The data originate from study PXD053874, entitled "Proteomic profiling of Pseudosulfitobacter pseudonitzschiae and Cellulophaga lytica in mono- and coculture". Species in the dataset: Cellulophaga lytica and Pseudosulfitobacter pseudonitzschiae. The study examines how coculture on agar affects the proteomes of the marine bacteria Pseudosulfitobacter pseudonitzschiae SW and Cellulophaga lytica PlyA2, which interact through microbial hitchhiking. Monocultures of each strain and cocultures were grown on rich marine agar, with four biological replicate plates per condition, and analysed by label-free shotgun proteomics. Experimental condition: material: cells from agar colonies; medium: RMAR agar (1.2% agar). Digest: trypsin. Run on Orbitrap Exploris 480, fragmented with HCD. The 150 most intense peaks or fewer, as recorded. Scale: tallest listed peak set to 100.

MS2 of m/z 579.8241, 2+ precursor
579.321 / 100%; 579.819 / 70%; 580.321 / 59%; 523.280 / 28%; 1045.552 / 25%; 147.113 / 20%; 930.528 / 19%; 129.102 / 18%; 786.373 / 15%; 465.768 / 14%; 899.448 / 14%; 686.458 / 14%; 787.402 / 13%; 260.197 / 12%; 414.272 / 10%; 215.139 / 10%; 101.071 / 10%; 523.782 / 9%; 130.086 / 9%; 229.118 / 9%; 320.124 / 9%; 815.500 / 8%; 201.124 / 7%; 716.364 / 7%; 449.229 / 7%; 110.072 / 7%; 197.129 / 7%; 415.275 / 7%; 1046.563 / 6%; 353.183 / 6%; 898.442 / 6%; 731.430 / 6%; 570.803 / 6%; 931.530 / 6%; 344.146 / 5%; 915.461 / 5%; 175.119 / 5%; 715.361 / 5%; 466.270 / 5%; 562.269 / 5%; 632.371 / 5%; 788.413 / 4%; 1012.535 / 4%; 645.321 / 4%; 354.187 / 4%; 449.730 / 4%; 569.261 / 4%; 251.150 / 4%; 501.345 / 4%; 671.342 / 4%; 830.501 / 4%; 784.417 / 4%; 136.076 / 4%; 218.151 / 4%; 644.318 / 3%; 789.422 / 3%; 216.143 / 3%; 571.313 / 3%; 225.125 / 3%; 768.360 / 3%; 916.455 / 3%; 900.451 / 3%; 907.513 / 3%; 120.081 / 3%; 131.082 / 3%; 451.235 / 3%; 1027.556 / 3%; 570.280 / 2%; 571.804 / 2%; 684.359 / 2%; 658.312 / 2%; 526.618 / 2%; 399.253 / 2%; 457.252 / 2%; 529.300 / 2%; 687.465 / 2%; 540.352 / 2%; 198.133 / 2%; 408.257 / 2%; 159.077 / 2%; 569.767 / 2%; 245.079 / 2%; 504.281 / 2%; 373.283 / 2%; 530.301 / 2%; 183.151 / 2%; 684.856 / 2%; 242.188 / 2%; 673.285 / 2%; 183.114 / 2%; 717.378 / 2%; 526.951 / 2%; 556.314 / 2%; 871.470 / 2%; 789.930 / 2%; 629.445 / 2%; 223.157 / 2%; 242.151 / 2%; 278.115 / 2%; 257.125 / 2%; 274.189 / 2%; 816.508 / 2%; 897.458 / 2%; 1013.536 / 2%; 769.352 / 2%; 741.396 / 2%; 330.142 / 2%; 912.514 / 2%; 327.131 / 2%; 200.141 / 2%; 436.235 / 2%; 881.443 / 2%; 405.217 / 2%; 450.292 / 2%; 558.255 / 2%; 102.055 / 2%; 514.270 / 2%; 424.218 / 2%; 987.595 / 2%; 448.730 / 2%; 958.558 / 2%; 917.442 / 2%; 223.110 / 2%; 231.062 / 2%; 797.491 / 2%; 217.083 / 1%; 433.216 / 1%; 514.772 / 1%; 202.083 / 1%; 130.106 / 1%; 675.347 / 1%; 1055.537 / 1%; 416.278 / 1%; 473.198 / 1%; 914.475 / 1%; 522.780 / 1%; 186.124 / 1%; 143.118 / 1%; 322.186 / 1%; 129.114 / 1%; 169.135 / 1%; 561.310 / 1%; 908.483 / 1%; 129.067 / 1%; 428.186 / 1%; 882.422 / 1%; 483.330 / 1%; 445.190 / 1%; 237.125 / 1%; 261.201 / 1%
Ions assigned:
immonium Q: 101.071
immonium E: 102.055
y1-H2O: 129.102
y1-NH3: 130.086
y1-H2O 13C: 130.106
y1: 147.113
internal-GK: 186.124
a2: 201.124
internal-DE-CO: 217.083
b2: 229.118
internal-DD: 231.062
internal-QI: 242.151
y2-H2O: 242.188
internal-DE: 245.079
y2: 260.197
y2 13C: 261.201
b3: 344.146
y3: 373.283
y7-H2O^2+: 399.253
y7^2+: 408.257
y8-NH3^2+: 457.252
y8^2+: 465.768
y8^2+ 13C: 466.270
y4-H2O: 483.330
y4: 501.345
y9-H2O^2+: 514.270
y9-H2O^2+ 13C: 514.772
y9^2+: 523.280
y9^2+ 13C: 523.782
parent-NH3^2+: 571.313
parent^2+: 579.819
parent^2+ 13C: 580.321
y5: 629.445
b6: 658.312
y6: 686.458
y6 13C: 687.465
b7-H2O: 768.360
b7-NH3: 769.352
b7: 786.373
y7-H2O: 797.491
y7: 815.500
y7 13C: 816.508
b8-H2O: 881.443
b8-NH3: 882.422
b8: 899.448
b8 13C: 900.451
y8-H2O: 912.514
y8: 930.528
y8 13C: 931.530
b9: 1012.535
b9 13C: 1013.536
y9-H2O: 1027.556
y9: 1045.552
y9 13C: 1046.563
Top hit: IDDEGKQILK
Chance of being right: 0.99
Modified residues: none
Calculated monoisotopic mass: 1157.6292 Da
Explained intensity: 53%
Bond coverage: 9 of 9
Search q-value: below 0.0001
Protein match: histidine kinase (Celly_1787, F0RBX6)
Protein positions: 215-224
Neutral mass: 1157.634 Da